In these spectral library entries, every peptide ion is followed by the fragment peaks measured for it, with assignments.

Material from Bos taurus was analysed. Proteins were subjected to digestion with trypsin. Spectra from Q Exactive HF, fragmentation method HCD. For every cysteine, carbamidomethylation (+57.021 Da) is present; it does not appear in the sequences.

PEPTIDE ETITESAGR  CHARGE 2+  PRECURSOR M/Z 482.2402
• [110.071,70]
• [115.086,10]
• [120.081,22]
• [129.102,53]
• [130.085,11]
• [133.043,9]
• [143.117,8]
• [147.113,31]
• [158.092,11] "y1-NH3+"
• [169.133,12]
• [171.076,9]
• [175.119,85] "y1+"
• [181.134,8]
• [183.149,8]
• [185.091,18]
• [185.165,14]
• [187.144,17]
• [195.076,9]
• [197.129,9]
• [199.108,10]
• [203.102,18] "a2+"
• [213.070,16]
• [213.092,20]
• [215.140,10]
• [223.155,24]
• [226.120,11]
• [227.496,10]
• [231.098,18] "b2+"
• [241.064,34]
• [251.152,14]
• [286.149,7] "y3-NH3+"
• [301.186,10]
• [303.176,16] "y3+"
• [326.172,9] "b3-H2O+"
• [367.105,8]
• [383.204,52]
• [385.257,8]
• [390.209,66] "y4+"
• [403.204,7]
• [409.205,7] "y8-NH3++"
• [427.216,8] "b4-H2O+"
• [454.277,37]
• [472.742,26]
• [473.250,18]
• [473.733,12]
• [474.239,26]
• [501.240,10] "y5-H2O+"
• [505.251,11]
• [519.251,44] "y5+"
• [550.239,22]
• [559.291,8]
• [602.288,10] "y6-H2O+"
• [615.286,8]
• [620.296,100] "y6+"
• [688.327,15]
• [702.319,17]
• [719.345,11]
• [722.284,19]
• [733.378,30] "y7+"
• [734.396,10]
• [736.335,11]
• [749.369,9]
• [752.325,10]
• [851.349,8]
Assignment confidence: secure, 99%